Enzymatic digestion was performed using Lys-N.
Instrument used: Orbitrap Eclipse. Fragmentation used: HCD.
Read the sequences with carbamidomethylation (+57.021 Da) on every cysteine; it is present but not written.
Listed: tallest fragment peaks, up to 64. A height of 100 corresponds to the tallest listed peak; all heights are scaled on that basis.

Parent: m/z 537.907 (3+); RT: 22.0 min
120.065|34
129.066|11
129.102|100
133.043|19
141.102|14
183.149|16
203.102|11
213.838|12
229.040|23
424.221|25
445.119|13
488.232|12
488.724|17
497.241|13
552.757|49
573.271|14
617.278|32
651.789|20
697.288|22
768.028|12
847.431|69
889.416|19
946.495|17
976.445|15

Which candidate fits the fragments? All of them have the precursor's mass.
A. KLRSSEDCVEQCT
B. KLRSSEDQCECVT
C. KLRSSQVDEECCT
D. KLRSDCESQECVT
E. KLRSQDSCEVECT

Best fit: D
b and y ions matched: 3 for A, 4 for B, 1 for C, 7 for D and 3 for E.

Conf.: 0.99
Annotation: y1 = 120.065, b7 = 889.416, b8 = 976.445, b8^2 = 488.724, b9^2 = 552.757, b10^2 = 617.278, b11^2 = 697.288, immonium C(cam) = 133.043